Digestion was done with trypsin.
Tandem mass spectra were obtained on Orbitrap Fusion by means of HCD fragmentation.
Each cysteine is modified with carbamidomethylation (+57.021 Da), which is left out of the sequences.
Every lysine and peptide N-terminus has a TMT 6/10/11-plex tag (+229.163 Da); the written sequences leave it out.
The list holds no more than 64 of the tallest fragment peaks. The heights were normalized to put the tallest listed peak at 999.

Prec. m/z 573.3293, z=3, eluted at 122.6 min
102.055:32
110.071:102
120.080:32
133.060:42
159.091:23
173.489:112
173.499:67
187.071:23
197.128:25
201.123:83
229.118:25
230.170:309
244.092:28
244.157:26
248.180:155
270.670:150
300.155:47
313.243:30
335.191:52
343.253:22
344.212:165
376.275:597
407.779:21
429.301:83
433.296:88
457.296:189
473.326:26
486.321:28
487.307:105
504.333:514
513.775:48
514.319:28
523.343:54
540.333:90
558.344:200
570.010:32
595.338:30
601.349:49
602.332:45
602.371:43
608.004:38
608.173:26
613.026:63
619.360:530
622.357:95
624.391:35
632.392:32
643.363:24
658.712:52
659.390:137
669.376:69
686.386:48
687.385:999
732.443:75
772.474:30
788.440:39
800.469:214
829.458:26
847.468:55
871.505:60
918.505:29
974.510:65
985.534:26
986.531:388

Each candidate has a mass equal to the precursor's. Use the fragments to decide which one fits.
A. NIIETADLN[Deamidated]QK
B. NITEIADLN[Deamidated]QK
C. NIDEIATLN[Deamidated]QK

Option B: NITEIADLN[Deamidated]QK. Looking at matched b and y ions, we get 11 for A, 13 for B and 7 for C.

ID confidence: high
Peak identities: b4 687.385; y1 376.275; y3 619.360; y2 504.333; b7 986.531; intact tag 230.170; b5 800.469; b3 558.344; b2 457.296; b1 344.212; a4 659.390; y2-NH3 487.307; b3-H2O 540.333; a2 429.301; int(DL-CO) 201.123; y4 732.443; b4-H2O 669.376; b6 871.505; y5 847.468; y3-H2O 601.349; int(IAD) 300.155; y3-NH3 602.332; imm(E) 102.055; a5 772.474; y6 918.505; y2-H2O 486.321; int(N[Deamidated]Q) 244.092; y2-NH3^2 244.157; y5-H2O 829.458; int(DL) 229.118; int(AD) 187.071